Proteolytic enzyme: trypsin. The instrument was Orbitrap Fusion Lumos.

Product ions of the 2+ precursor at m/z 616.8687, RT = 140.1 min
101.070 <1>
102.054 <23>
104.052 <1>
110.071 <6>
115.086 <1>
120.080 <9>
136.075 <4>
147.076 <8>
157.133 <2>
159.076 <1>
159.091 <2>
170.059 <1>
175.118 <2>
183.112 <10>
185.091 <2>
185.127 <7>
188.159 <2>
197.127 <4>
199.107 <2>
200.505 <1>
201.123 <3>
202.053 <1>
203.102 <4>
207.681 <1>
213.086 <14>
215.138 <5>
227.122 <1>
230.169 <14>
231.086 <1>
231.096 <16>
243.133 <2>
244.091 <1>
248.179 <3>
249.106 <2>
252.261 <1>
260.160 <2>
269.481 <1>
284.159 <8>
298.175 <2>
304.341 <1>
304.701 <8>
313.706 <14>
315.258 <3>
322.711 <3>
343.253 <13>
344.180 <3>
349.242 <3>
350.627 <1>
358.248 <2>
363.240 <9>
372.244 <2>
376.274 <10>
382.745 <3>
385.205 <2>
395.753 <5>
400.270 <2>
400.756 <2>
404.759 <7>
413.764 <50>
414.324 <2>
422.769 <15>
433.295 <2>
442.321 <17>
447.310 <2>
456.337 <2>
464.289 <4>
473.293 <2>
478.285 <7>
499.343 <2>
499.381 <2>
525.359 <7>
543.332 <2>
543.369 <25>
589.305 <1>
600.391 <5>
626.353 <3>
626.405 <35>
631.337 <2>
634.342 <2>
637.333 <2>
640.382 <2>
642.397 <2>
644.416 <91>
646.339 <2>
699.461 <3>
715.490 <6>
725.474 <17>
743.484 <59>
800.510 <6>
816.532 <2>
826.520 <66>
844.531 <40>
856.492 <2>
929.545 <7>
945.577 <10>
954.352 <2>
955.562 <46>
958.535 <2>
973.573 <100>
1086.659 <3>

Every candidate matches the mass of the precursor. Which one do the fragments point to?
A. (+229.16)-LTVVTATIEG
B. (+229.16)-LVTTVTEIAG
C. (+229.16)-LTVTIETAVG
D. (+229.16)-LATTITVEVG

Option: B; peptide: (+229.16)-LVTTVTEIAG.

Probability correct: 99%
Annotation: [(973.573, "b(7)"), (644.416, "b(4)"), (826.520, "b(6)-H2O"), (743.484, "b(5)"), (955.562, "b(7)-H2O"), (844.531, "b(6)"), (626.405, "b(4)-H2O"), (543.369, "b(3)"), (102.054, "imm(E)"), (725.474, "b(5)-H2O"), (442.321, "b(2)"), (231.096, "TE internal"), (213.086, "TE-H2O internal"), (230.169, "whole tag"), (343.253, "b(1)"), (945.577, "a(7)"), (183.112, "VT-H2O internal"), (147.076, "y(2)"), (525.359, "b(3)-H2O"), (185.127, "IA internal"), (715.490, "a(5)"), (215.138, "EI-CO internal"), (203.102, "TT internal"), (315.258, "a(1)"), (1086.659, "b(8)"), (201.123, "VT internal"), (344.180, "TEI internal"), (157.133, "IA-CO internal"), (185.091, "TT-H2O internal"), (260.160, "y(3)"), (414.324, "a(2)"), (816.532, "a(6)"), (243.133, "EI internal")]